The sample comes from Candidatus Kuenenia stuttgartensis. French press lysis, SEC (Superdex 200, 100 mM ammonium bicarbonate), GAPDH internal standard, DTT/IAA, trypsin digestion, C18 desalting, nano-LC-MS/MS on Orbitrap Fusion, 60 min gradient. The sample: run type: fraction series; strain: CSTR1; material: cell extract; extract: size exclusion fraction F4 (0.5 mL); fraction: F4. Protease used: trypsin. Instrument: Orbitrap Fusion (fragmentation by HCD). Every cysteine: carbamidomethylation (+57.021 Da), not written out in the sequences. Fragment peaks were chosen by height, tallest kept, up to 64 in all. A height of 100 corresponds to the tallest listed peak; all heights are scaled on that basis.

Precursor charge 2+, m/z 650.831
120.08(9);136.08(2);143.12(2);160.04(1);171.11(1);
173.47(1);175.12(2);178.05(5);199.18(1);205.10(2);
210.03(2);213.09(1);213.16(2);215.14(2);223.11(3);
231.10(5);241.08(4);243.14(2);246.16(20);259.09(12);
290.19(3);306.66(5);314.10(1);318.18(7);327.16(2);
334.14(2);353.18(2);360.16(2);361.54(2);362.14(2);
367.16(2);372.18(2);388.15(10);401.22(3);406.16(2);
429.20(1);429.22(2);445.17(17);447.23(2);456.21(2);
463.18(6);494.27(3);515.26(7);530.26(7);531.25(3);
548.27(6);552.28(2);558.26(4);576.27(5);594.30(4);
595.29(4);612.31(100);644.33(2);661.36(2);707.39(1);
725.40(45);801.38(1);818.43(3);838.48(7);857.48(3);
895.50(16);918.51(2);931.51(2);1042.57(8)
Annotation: 120.08 -> imm(F), 143.12 -> internal GI-CO, 171.11 -> internal GI, 175.12 -> y(1), 205.10 -> internal FG, 231.10 -> a(2), 241.08 -> b(2)-H2O, 246.16 -> y(2), 259.09 -> b(2), 306.66 -> y(6)^2, 318.18 -> internal FGI, 334.14 -> internal EFG, 367.16 -> internal PPGD, 388.15 -> b(3)-H2O, 406.16 -> b(3), 445.17 -> b(4)-H2O, 447.23 -> internal EFGI, 463.18 -> b(4), 515.26 -> y(5), 548.27 -> a(5), 558.26 -> b(5)-H2O, 576.27 -> b(5), 594.30 -> y(6)-H2O, 595.29 -> y(6)-NH3, 612.31 -> y(6), 707.39 -> y(7)-H2O, 725.40 -> y(7), 838.48 -> y(8), 895.50 -> y(9), 1042.57 -> y(10)
Match: EEFGILPPGDAR
Chance of being right: 0.99
Alternatives: n/a
Modified residues: none | Elemental formula: C58H89N15O19 | Matched intensity: 81% | Protein match: Putative gluconeogenesis factor (KsCSTR_28560, A0A2C9CKJ5) | Location: 278-289 | Organism: Kuenenia stuttgartiensis | Neutral mass: 1299.647 Da | Order not fixed by the main ion series: P8-D10